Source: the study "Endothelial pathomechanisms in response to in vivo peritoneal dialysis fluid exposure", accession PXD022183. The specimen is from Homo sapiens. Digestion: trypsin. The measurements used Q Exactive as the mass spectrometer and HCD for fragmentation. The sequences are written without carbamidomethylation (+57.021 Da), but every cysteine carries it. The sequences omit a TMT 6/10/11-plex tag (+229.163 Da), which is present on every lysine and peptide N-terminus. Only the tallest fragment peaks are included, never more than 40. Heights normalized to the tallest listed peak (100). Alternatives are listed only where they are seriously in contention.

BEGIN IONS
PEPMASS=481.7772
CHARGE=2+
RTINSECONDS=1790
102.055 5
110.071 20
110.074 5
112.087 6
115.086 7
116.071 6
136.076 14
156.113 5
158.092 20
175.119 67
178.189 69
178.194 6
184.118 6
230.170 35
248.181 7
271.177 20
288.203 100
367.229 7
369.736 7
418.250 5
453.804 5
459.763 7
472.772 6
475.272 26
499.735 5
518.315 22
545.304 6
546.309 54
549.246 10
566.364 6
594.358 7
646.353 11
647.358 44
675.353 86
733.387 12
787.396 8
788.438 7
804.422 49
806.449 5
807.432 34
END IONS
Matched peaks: imm. E at 102.06, imm. R-NH3 at 112.09, y1-NH3 at 158.09, y1 at 175.12, intact tag at 230.17, y2-NH3 at 271.18, y2 at 288.20, b2 at 418.25, precursor-H2O(2+) at 472.77, b3 at 475.27, a4 at 518.32, y5 at 545.30, b4 at 546.31, y6 at 646.35, a5 at 647.36, b5 at 675.35, b6 at 788.44
Peptide call: STGAEIR
How sure: uncertain, 45%
Close rivals: STGAELR, uncertain, 45%; SGTAELR, outside chance, 5%